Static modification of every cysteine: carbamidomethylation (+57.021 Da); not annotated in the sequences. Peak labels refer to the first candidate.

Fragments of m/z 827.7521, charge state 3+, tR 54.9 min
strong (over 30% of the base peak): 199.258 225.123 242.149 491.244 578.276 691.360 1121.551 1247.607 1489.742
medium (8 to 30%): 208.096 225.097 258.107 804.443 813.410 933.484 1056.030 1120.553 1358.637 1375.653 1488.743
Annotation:
491.244,y4
578.276,y5
691.360,y6
804.443,y7
933.484,y8
1247.607,y11
1375.653,y12
1488.743,y13
813.410,y14²⁺
1056.030,y19²⁺
1120.553,y20²⁺
242.149,b2
1358.637,y12-NH3
225.123,b2-NH3
225.097,int SH
258.107,int QE
1489.742,y13 iso1
Top hit: LQEGLDISHLQGQEELLSSQEK [very high]
Modified residues: none
Chemical formula: C105H173N29O40
Calculated mass: 2480.2395 Da
Bond coverage: 11 of 21
Measured neutral mass: 2480.234 Da
Order not shown by the fragments: L1-Q2, G4-S8, G12-E14, S19-K22

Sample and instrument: Material from Bos taurus was analysed. Conditions of this sample: strain: TBL20 (BL20 infected with Theileria annulata Hissar); material: extracellular vesicles from culture supernatant; treatment: Theileria annulata infection; time: 12 hours conditioning; medium: RPMI with 20% EV-depleted fetal calf serum; extract: ultracentrifugation EV pellet, tryptic digest. Proteins were proteolysed with trypsin. What were the spectra measured on? Q Exactive.